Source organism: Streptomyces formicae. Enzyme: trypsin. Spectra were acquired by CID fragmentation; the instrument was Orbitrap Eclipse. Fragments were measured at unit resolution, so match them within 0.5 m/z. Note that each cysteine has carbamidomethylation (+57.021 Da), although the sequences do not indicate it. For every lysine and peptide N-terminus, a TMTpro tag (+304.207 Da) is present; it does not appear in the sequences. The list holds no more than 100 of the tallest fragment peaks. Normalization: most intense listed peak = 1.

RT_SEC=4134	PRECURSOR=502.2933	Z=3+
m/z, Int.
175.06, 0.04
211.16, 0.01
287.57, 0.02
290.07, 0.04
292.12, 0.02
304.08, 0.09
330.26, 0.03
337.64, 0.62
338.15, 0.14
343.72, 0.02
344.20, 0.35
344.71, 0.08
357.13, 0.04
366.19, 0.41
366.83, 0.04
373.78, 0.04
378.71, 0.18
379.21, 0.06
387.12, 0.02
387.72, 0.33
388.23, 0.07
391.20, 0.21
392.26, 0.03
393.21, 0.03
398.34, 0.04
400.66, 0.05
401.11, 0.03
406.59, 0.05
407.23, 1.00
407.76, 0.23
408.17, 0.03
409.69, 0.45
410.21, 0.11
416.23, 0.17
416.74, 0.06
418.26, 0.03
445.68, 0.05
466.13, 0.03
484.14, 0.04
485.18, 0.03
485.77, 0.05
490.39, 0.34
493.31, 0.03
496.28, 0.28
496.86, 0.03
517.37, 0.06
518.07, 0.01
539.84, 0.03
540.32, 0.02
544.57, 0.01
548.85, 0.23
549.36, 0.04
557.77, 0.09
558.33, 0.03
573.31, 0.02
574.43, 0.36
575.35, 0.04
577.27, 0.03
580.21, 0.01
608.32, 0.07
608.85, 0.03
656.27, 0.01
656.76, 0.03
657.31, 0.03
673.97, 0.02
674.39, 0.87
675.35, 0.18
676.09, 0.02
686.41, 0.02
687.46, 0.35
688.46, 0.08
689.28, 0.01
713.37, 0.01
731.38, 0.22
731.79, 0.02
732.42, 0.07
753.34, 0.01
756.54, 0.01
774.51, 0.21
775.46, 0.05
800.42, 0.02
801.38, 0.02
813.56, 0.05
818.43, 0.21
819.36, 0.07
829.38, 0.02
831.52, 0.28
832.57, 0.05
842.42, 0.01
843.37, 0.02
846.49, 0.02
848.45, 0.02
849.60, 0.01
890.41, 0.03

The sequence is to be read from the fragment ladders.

For the precursor at m/z 502.2933 in charge state 3+, the neutral mass is 1503.858 Da.

y ladder from the C-terminus, baseline water + proton = 19.018:
y1 175.06: +156.04 = R
y2 290.07: +115.01 = D
y3 391.20: +101.13 = T
y4 490.39: +99.19 = V
y5 577.27: +86.88 = S
y6 674.39: +97.12 = P
y7 731.38: +56.99 = G
y8 818.43: +87.05 = S
Gap between the last y ion and the whole peptide (MH+): 686.44 = a gap, not read here

b fragments, read from the N-terminus, starting with one proton (1.007):
b1 418.26: +417.25 = L/I with the terminal +304.21
b2 517.37: +99.11 = V
b3 574.43: +57.06 = G
b4 687.46: +113.03 = L/I
b5 774.51: +87.05 = S
b6 831.52: +57.01 = G

Spectrum assigned to LVGLSGPSVTDR (calc. 1503.858 Da). The steps do not tell L from I, so the letters chosen there are not shown by the ladders.

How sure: 99%
Interpreted peaks:
175.06 → y1+
290.07 → y2+
337.64 → y6++
344.20 → b4++
366.19 → y7++
387.72 → b5++
391.20 → y3+
392.26 → y3+ isotope
407.23 → b6-H2O++
409.69 → y8++
416.23 → b6++
418.26 → b1+
490.39 → y4+
496.28 → precursor-H2O+++
517.37 → b2+
548.85 → b9-H2O++
557.77 → b9++
574.43 → b3+
575.35 → b3+ isotope
577.27 → y5+
674.39 → y6+
675.35 → y6+ isotope
687.46 → b4+
688.46 → b4+ isotope
731.38 → y7+
774.51 → b5+
775.46 → b5+ isotope
813.56 → b6-H2O+
818.43 → y8+
819.36 → y8+ isotope
831.52 → b6+
832.57 → b6+ isotope